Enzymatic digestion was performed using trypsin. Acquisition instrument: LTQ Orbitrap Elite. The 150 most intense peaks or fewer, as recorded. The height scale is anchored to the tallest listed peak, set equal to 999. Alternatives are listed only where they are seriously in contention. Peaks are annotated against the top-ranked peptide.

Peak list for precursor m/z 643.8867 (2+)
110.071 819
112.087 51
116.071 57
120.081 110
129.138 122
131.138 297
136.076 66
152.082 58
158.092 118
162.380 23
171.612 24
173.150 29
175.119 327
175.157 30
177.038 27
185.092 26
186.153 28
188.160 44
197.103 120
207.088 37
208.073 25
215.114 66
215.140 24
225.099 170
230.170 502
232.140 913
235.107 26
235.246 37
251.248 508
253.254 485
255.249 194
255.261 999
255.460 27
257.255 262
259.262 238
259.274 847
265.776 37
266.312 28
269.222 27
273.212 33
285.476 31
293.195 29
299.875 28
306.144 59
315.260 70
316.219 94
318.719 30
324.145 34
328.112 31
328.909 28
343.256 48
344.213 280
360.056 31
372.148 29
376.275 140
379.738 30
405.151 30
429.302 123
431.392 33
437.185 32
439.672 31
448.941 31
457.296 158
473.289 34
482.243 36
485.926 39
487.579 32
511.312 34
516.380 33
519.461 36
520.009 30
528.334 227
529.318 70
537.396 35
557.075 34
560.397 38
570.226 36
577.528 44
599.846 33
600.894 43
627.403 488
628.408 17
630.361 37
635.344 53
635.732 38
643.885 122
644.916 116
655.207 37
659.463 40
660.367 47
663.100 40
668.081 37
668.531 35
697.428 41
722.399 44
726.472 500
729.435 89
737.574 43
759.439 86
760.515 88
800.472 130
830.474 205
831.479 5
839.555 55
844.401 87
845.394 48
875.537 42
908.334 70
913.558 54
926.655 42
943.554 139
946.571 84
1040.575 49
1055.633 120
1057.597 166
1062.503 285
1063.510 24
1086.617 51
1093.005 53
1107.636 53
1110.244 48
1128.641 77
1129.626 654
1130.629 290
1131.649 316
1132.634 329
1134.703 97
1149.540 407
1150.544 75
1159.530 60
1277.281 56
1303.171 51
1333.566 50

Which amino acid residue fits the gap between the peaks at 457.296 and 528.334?
The residue mass of alanine (A) is 71.037, which matches the gap of 71.038.

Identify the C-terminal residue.
Arginine, symbol R.

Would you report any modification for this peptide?
Yes, the peptide is modified: a TMT 6/10/11-plex tag on the N-terminus.

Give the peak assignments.
232.140 is y2 | 230.170 is cleaved tag | 726.472 is b5 | 627.403 is b4 | 175.119 is y1 | 131.138 is reporter | 344.213 is b1 | 528.334 is b3 | 830.474 is y8 | 457.296 is b2 | 943.554 is y9 | 429.302 is a2 | 129.138 is reporter | 643.885 is precursor++ | 1055.633 is b8 | 158.092 is y1-NH3 | 316.219 is a1 | 759.439 is y7 | 215.114 is y2-NH3 | 839.555 is b6 | 112.087 is imm(R-NH3) | 660.367 is y6 | 511.312 is b3-NH3 | 628.408 is b4 isotope | 831.479 is y8 isotope

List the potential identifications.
{"[TMT6plex]-NIAVVITDGR": 0.99}

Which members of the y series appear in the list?
y1, y2, y6, y7, y8 and y9.

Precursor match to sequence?
The calculated m/z equals 643.8851; accordingly, the error equals +2.5 ppm.